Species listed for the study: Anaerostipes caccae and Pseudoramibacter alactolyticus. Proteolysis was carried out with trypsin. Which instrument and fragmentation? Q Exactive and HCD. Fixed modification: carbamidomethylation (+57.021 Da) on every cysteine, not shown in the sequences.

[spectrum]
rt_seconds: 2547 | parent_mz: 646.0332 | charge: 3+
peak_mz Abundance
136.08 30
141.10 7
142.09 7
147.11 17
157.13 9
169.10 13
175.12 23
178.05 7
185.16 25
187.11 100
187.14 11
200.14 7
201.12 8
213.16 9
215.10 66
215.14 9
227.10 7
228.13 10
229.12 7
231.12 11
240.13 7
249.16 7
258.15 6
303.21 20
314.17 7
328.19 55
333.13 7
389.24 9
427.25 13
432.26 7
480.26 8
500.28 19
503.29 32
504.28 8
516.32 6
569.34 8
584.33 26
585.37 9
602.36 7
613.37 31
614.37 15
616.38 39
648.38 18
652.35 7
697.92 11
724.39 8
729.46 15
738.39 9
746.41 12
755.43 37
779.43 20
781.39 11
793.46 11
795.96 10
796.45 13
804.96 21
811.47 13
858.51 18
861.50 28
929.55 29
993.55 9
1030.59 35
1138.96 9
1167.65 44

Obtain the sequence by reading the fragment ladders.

Charge 3+ and m/z 646.0332 put the neutral mass of the precursor at 1935.078 Da.

y-ion series, C-terminus onward, starting at 19.018 (water plus a proton):
y1 175.12: +156.10 = R
y2 303.21: +128.09 = K
y3 432.26: +129.05 = E
y4 503.29: +71.03 = A
y5 616.38: +113.09 = L/I
y6 729.46: +113.08 = L/I
y7 858.51: +129.05 = E
y8 929.55: +71.04 = A
y9 1030.59: +101.04 = T
y10 1167.65: +137.06 = H
Last y ion to whole peptide (MH+): 768.44 = a gap that this step does not resolve

Here is the b series, read from the N-terminus and starting from a proton (1.007):
b2 215.10: +214.09 = maybe D + V; order not shown
b3 328.19: +113.09 = L/I
b4 427.25: +99.06 = V

b 427.25 plus y 1167.65 differs from the neutral mass plus two protons by 342.19 = maybe R + W; order not shown

Together the steps give [214.09 Da]LV[342.19 Da]HTAELLAEKR, with each open stretch written as its mass. L is written for L/I.

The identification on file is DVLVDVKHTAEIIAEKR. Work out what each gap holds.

214.09 Da is DV, whose residues add up to 214.095.
342.19 Da is DVK, whose residues add up to 342.190.
Total: 1935.079 Da calculated, 1935.078 Da from the precursor.

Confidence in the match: confident, 99%
Fragment ions: y1 (175.12); VL-CO internal (185.16); a2 (187.11); VL internal (213.16); b2 (215.10); EK-H2O internal (240.13); EK internal (258.15); y2 (303.21); VDV internal (314.17); b3 (328.19); b4 (427.25); y3 (432.26); DVKH internal (480.26); y4 (503.29); b9++ (504.28); y10++ (584.33); y5 (616.38); y11++ (648.38); b12-NH3++ (652.35); y12++ (697.92); y6 (729.46); y13-H2O++ (746.41); y13++ (755.43); y14-H2O++ (795.96); y14-NH3++ (796.45); y14++ (804.96); y7 (858.51); y15++ (861.50); y8 (929.55); y9 (1030.59); y10 (1167.65)